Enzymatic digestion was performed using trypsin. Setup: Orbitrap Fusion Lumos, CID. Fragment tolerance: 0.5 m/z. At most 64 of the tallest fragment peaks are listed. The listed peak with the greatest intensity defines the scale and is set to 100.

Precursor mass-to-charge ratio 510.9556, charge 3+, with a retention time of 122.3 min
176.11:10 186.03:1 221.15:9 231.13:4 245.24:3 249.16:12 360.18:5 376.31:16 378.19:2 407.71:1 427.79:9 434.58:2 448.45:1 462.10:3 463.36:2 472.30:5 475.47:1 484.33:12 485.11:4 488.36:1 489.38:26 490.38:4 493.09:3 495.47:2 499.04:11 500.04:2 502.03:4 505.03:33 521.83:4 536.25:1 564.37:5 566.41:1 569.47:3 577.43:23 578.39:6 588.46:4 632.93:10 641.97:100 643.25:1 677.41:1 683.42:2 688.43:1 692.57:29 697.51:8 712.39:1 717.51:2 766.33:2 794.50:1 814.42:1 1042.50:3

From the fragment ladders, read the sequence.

The precursor sits at m/z 510.9556 with charge 3+, so the neutral mass is 1529.845 Da.

The y ladder begins at 19.018 (water plus a proton) and is read from the C-terminus:
y1 376.31: +357.29 = K(+229.16)
y2 489.38: +113.07 = L/I
y3 588.46: +99.08 = V
y4 717.51: +129.05 = E
Gap from the last y ion to MH+: 813.34 = a gap of unknown composition

From a start of one proton (1.007), the b ions read from the N-terminal end:
b2 249.16: +248.15 = a gap that fits F + T, or M(+15.99) + T (order open)
b3 378.19: +129.03 = E
b4 564.37: +186.18 = W
b5 677.41: +113.04 = L/I
b6 814.42: +137.01 = H
b8 1042.50: +228.08 = a gap that fits D + L/I, or E + V, or M + P, or N + N (order open)
The whole peptide (MH+ - H2O) lies 470.34 above the last b ion, matching a gap that fits K(+229.16) + L/I (order open)

Partial sequence: (248.15 Da)EWLHEVLK(+229.16). Read L as L or I.

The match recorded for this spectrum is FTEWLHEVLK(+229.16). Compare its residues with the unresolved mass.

248.15 Da is FT, whose residues add up to 248.116.
Total: 1529.845 Da calculated, 1529.845 Da from the precursor.

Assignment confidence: 0.99
What each peak is: 221.15 a2, 231.13 b2-H2O, 245.24 y2²⁺, 249.16 b2, 360.18 b3-H2O, 376.31 y1, 378.19 b3, 427.79 y5²⁺, 462.10 y9³⁺, 484.33 y6²⁺, 489.38 y2, 490.38 y2 iso1, 505.03 parent-H2O³⁺, 521.83 b8²⁺, 564.37 b4, 577.43 y7²⁺, 588.46 y3, 632.93 y8-H2O²⁺, 641.97 y8²⁺, 677.41 b5, 683.42 y9-H2O²⁺, 692.57 y9²⁺, 717.51 y4, 814.42 b6, 1042.50 b8